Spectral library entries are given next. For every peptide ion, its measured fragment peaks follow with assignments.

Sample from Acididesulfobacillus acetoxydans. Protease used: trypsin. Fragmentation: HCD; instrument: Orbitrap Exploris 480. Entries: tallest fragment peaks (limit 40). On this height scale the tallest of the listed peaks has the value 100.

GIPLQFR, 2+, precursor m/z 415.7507
101.0719: I = 7 (immonium Q)
110.0718: I = 6
120.0819: I = 7 (immonium F)
129.1029: I = 11
136.0765: I = 5
143.1188: I = 78 (a2)
171.1140: I = 11 (b2)
173.1299: I = 4
175.1198: I = 17 (y1)
183.1500: I = 38 (int. IP-CO)
211.1462: I = 10 (int. IP)
246.1589: I = 4
251.1515: I = 5
312.1789: I = 5
322.1876: I = 11 (y2)
330.6970: I = 99 (y5++)
339.2044: I = 5 (int. PLQ)
341.2287: I = 4
343.2123: I = 4
359.2433: I = 4
436.2366: I = 7
450.1738: I = 5
450.2487: I = 58 (y3)
456.2959: I = 9
488.2817: I = 12
521.3221: I = 4
549.3197: I = 9
555.3143: I = 6
558.2841: I = 7
560.2965: I = 3
563.3347: I = 66 (y4)
567.3287: I = 5
573.3252: I = 5
584.3531: I = 6
601.3713: I = 6
616.3671: I = 6
644.3549: I = 10
660.3859: I = 100 (y5)
660.5281: I = 5
717.3896: I = 4
Chance of being right: 98%

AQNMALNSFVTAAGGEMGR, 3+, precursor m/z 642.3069
101.0714: I = 29 (immonium Q)
110.0719: I = 18
120.0813: I = 71 (immonium F)
129.1029: I = 52
131.0824: I = 15
136.0763: I = 16
141.0665: I = 27
143.1193: I = 18
175.1198: I = 37 (y1)
200.1047: I = 25 (b2)
201.1245: I = 18 (int. VT)
235.1195: I = 25
363.1828: I = 15 (y3)
453.2330: I = 18
468.2865: I = 23
528.7759: I = 42
532.2574: I = 23
549.2518: I = 18 (y5)
580.7827: I = 61
585.3278: I = 22
606.2710: I = 100 (y6)
644.3804: I = 30
673.3476: I = 22
673.7518: I = 18
677.3068: I = 86 (y7)
681.0316: I = 17
714.0508: I = 14
737.7277: I = 17
748.3464: I = 46 (y8)
757.4636: I = 26
761.4046: I = 24
798.4220: I = 14
813.3611: I = 55 (b8-NH3)
830.4236: I = 16
849.3959: I = 74 (y9)
926.4440: I = 42
948.4583: I = 25 (y10)
985.5784: I = 26
1122.6404: I = 21
1160.5638: I = 28 (b11-NH3)
Chance of being right: 99%

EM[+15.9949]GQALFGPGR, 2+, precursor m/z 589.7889
101.0719: I = 22 (immonium Q)
102.0558: I = 20 (a1)
110.0717: I = 86
120.0812: I = 54 (immonium F)
129.1028: I = 76
136.0762: I = 49
147.1145: I = 21
175.1198: I = 46 (y1)
185.0927: I = 20
195.0785: I = 22
196.0617: I = 29
213.0885: I = 31 (b2-CH4SO)
239.1159: I = 51
243.1359: I = 25
259.0762: I = 40 (b2-H2O)
329.1951: I = 20 (y3)
333.1249: I = 31 (int. M[+15.9949]GQ)
352.2001: I = 43
386.2177: I = 85 (y4)
419.7472: I = 21
426.2660: I = 27
444.1577: I = 29 (b4-H2O)
448.2860: I = 20
500.2433: I = 20
515.1917: I = 51 (b5-H2O)
533.2852: I = 92 (y5)
557.3159: I = 19
571.2841: I = 38
600.8333: I = 21
646.3694: I = 59 (y6)
694.3667: I = 30
701.4288: I = 93
717.4079: I = 65 (y7)
732.4207: I = 21
828.4614: I = 100
838.4818: I = 20
885.4499: I = 26
902.4897: I = 70 (y9)
929.4626: I = 32
941.5488: I = 28
Chance of being right: 99%